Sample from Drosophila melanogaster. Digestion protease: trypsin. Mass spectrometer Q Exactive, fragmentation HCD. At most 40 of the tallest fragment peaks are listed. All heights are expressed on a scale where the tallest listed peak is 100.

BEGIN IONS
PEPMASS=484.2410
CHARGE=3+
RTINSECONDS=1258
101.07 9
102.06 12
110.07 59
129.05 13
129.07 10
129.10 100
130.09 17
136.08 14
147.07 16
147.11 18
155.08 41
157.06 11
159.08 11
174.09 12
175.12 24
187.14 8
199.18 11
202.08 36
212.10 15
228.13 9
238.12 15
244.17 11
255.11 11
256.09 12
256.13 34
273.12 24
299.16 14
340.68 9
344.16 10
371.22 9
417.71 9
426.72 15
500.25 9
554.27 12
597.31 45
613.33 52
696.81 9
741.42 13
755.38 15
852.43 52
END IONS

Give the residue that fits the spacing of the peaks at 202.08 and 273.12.
It works out to 71.04, which fits alanine (A) (residue mass 71.04).

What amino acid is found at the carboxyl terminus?
Arginine, R.

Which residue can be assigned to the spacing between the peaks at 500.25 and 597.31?
Gap 97.06: proline (P), residue mass 97.05.

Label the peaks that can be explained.
H immonium 110.07, y8 852.43, y5 597.31, int. PG 155.08, b2 202.08, int. PGT 256.13, b3 273.12, y1 175.12, y7 755.38, int. PGT-H2O 238.12, y8++ 426.72, y5++ 299.16, a2 174.09, b3-NH3 256.09, b3-H2O 255.11, int. SA 159.08, b4 344.16, y4 500.25, y6-H2O++ 340.68, y8-H2O++ 417.71

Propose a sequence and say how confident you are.
NSAAPGTPGTPSTHR [0.99]

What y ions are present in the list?
y1, y4, y5, y7 and y8.